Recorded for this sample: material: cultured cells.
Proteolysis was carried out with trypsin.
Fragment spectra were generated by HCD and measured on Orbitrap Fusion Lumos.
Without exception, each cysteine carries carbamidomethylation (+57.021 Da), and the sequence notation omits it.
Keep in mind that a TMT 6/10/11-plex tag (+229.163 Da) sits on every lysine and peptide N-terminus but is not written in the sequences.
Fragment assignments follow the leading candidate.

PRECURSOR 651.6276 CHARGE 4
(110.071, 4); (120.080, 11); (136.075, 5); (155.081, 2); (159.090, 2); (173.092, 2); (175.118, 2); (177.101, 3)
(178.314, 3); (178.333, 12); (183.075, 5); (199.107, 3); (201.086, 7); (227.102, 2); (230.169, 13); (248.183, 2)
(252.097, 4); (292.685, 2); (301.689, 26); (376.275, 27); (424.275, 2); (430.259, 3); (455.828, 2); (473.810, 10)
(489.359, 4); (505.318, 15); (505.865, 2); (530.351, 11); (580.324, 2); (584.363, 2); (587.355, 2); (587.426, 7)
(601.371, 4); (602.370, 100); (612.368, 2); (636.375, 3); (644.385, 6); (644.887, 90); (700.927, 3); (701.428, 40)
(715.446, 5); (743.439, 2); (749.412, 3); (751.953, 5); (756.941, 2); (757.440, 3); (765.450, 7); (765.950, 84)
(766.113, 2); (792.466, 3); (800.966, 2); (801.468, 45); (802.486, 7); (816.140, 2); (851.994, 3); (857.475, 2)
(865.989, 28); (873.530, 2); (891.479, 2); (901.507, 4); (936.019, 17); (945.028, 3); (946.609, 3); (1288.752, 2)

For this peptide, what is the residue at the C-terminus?
Lysine [K].

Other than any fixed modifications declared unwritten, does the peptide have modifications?
No.

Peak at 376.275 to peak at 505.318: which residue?
Measured gap 129.043 versus residue mass 129.043: a match to glutamate (E).

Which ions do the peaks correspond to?
376.275 is y1 +K | 505.318 is y2 +E | 602.370 is y3 +P | 301.689 is y3^2+ | 802.486 is y5 +SL | 873.530 is y6 +A | 587.426 is b1 +K | 424.275 is b3^2+ +PY | 946.609 is b4 +V | 473.810 is b4^2+ | 530.351 is b5^2+ +L | 644.887 is b7^2+ +ND | 701.428 is b8^2+ +L | 765.950 is b9^2+ +E | 801.468 is b10^2+ +A | 865.989 is b11^2+ +E | 901.507 is b12^2+ +A | 945.028 is b13^2+ +S | 584.363 is y3-H2O | 292.685 is y3-H2O^2+ | 636.375 is b7-NH3^2+ | 756.941 is b9-H2O^2+ | 757.440 is b9-NH3^2+ | 792.466 is b10-H2O^2+ | 857.475 is b11-NH3^2+ | 936.019 is b13-H2O^2+ | 173.092 is int(EA-CO) | 183.075 is int(EA-H2O) | 199.107 is int(PE-CO) | 201.086 is int(EA) | 227.102 is int(PE) | 136.075 is Imm-Y | 230.169 is whole tag

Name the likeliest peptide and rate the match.
KPYVLNDLEAEASLPEK
Probability: 0.99

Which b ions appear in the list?
b1, b3, b4, b5, b7, b8, b9, b10, b11, b12 and b13.

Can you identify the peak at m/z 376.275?
The peak at m/z 376.275 comes from y1, that is, the last residue (K), charge 1+.

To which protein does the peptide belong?
Nucleolar protein 16 (NOP16, Q9Y3C1), residues 90 to 106.